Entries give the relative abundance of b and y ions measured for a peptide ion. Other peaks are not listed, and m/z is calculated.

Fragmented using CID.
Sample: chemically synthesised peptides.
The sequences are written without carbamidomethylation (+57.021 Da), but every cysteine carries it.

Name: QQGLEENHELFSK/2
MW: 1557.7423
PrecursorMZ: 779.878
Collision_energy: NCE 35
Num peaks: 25
234.145 19 y2
257.124 4 b2
314.146 17 b3
381.213 18 y3
427.230 55 b4
494.297 15 y4
502.246 59 y8(2+)
533.233 19 b9(2+)
556.273 23 b5
623.309 22 y10(2+)
623.340 22 y5
663.310 22 b11(2+)
685.315 20 b6
706.826 100 b12(2+)
760.399 37 y6
799.358 14 b7
874.442 3 y7
936.417 37 b8
1003.484 13 y8
1065.460 7 b9
1178.544 2 b10
1302.632 70 y11
1325.612 53 b11
1412.644 38 b12
1430.691 37 y12

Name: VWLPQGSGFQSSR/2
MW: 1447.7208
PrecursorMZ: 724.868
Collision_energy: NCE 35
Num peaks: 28
262.151 1 y2
286.155 26 b2
341.169 1 y6(2+)
349.183 2 y3
384.685 1 y7(2+)
399.239 19 b3
413.196 1 y8(2+)
477.225 3 y9(2+)
477.242 3 y4
496.292 1 b4
525.752 74 y10(2+)
582.294 45 y11(2+)
624.310 3 y5
624.350 3 b5
675.333 2 y12(2+)
681.331 6 y6
681.372 6 b6
768.363 4 y7
768.404 4 b7
825.385 8 y8
825.425 8 b8
953.444 2 y9
972.494 2 b9
1050.496 100 y10
1100.552 2 b10
1163.580 13 y11
1187.584 1 b11
1274.616 1 b12

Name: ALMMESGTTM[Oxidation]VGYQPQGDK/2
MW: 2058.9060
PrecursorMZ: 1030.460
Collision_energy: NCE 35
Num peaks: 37
316.169 1 b3
319.161 5 y3
447.209 3 b4
447.220 3 y4
496.246 1 y9(2+)
544.273 100 y5
576.252 4 b5
620.287 1 y11(2+)
663.284 4 b6
672.331 23 y6
699.322 1 y13(2+)
720.305 2 b7
742.838 1 y14(2+)
807.359 2 y15(2+)
821.353 6 b8
835.394 17 y7
872.879 6 y16(2+)
892.416 84 y8
922.401 7 b9
938.400 13 y17(2+)
991.484 34 y9
1069.436 11 b10
1138.520 19 y10
1168.505 41 b11
1225.526 9 b12
1239.567 19 y11
1340.615 7 y12
1388.589 24 b13
1397.637 13 y13
1484.669 16 y14
1516.648 57 b14
1613.701 6 b15
1613.711 6 y15
1741.759 6 b16
1744.752 1 y16
1798.781 1 b17
1913.808 2 b18

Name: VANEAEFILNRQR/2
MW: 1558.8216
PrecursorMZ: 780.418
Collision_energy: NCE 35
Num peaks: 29
285.156 4 b3
303.178 10 y2
400.248 2 y6(2+)
414.198 5 b4
459.279 6 y3
473.783 58 y7(2+)
485.235 4 b5
538.304 4 y8(2+)
573.823 100 y9(2+)
614.278 5 b6
629.333 6 b11(2+)
638.344 11 y10(2+)
686.406 19 y5
693.362 1 b12(2+)
695.365 19 y11(2+)
730.884 13 y12(2+)
761.346 6 b7
799.490 5 y6
874.430 7 b8
946.558 19 y7
987.515 3 b9
1075.601 4 y8
1101.557 1 b10
1146.638 5 y9
1257.659 13 b11
1275.680 1 y10
1385.717 20 b12
1389.723 1 y11
1460.760 1 y12

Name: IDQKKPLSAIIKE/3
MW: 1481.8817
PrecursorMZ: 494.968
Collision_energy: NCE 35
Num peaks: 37
148.060 20 y1
195.123 3 y3(2+)
229.118 46 b2
243.140 4 b4(2+)
251.665 2 y4(2+)
276.155 36 y2
287.184 1 y5(2+)
307.187 2 b5(2+)
330.700 3 y6(2+)
355.713 6 b6(2+)
357.177 19 b3
387.242 1 y7(2+)
389.239 27 y3
412.255 16 b7(2+)
435.768 27 y8(2+)
455.771 11 b8(2+)
485.272 6 b4
502.324 19 y4
547.832 44 b10(2+)
563.863 55 y10(2+)
573.361 33 y5
604.374 59 b11(2+)
613.367 28 b5
627.893 94 y11(2+)
660.393 79 y6
668.422 77 b12(2+)
685.406 100 y12(2+)
710.420 22 b6
773.477 5 y7
823.504 8 b7
870.529 26 y8
910.536 3 b8
981.573 13 b9
998.624 6 y9
1094.657 20 b10
1126.719 1 y10
1207.741 10 b11

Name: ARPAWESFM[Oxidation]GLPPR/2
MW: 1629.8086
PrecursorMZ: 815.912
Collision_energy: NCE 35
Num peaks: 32
228.146 1 b2
272.172 1 y2
325.198 1 b3
369.224 26 y3
396.235 4 b4
417.221 1 y7(2+)
473.233 3 b8(2+)
482.309 5 y4
525.258 4 y9(2+)
539.330 9 y5
575.261 11 b10(2+)
582.315 5 b5
618.298 4 y10(2+)
680.329 4 b12(2+)
686.365 20 y6
702.342 22 y12(2+)
711.357 36 b6
728.856 11 b13(2+)
780.393 30 y13(2+)
798.389 100 b7
833.434 3 y7
920.466 23 y8
945.458 6 b8
1049.508 7 y9
1092.493 5 b9
1149.515 2 b10
1235.588 4 y10
1262.599 25 b11
1306.625 2 y11
1359.651 4 b12
1403.678 38 y12
1456.704 5 b13